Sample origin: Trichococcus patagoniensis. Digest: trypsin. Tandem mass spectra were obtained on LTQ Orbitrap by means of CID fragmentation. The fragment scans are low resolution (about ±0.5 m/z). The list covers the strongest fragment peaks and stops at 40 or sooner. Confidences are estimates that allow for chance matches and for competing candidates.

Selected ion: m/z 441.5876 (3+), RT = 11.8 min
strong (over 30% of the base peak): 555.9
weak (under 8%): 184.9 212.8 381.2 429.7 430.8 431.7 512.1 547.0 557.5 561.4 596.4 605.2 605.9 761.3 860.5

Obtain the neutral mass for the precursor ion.
Subtract 1.00728 from the m/z and multiply the result by 3: 1321.741 Da.

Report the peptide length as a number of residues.
12 residues.

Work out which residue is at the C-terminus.
R, arginine.

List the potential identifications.
* IVSYVGGTDKKR, 99%

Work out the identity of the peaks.
y8 2+ = 430.8 | y9 2+ = 512.1 | y10-H2O 2+ = 547.0 | y10 2+ = 555.9 | y11-H2O 2+ = 596.4 | y11 2+ = 605.2 | y7 = 761.3 | y8 = 860.5

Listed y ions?
y7, y8, y9, y10 and y11.

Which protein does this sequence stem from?
DEAD-box ATP-dependent RNA helicase CshB (cshB, A0A2T5ILC8), residues 102 to 113.

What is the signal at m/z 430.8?
m/z: 430.8 | Ion: y8 2+ | Description: the last 8 residues (VGGTDKKR), charge 2+

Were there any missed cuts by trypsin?
Count: 2. Location: after K10 and K11.